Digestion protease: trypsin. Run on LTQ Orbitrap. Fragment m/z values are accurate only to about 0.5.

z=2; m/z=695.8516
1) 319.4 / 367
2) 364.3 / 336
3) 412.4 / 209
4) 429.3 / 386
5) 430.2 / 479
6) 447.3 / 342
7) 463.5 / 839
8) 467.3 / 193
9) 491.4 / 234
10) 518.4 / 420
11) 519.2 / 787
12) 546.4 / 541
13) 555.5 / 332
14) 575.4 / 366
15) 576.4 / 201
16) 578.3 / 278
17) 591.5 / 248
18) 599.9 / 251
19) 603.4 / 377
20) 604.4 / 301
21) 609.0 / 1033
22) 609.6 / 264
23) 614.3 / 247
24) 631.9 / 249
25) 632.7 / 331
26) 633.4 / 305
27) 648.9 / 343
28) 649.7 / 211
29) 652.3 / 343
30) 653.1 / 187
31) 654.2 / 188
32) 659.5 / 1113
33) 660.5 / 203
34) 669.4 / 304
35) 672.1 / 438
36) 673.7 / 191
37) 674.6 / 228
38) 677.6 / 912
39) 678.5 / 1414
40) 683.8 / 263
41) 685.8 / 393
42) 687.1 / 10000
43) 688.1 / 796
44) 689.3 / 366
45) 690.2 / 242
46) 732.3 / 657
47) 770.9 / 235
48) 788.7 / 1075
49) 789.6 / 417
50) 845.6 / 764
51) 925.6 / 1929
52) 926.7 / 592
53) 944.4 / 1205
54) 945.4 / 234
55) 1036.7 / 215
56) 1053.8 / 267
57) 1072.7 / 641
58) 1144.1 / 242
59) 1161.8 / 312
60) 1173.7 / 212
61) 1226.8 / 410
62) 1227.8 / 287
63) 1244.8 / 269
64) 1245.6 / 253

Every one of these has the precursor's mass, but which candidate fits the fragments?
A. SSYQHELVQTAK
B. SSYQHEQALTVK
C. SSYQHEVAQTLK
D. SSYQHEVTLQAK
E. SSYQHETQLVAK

A: SSYQHELVQTAK.

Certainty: near certain
Marked peaks: 687.1 = prec-H2O++; 925.6 = y8; 944.4 = b8; 659.5 = y6; 788.7 = y7; 609.0 = y10++; 463.5 = y8++; 845.6 = b7; 732.3 = b6; 1072.7 = b9; 546.4 = y5; 789.6 = y7 isotope; 1226.8 = b11-H2O; 603.4 = b5; 319.4 = y3; 575.4 = a5; 447.3 = y4; 1244.8 = b11; 1053.8 = y9; 1245.6 = b11 isotope; 945.4 = b8 isotope; 1036.7 = y9-NH3; 1173.7 = b10; 660.5 = y6 isotope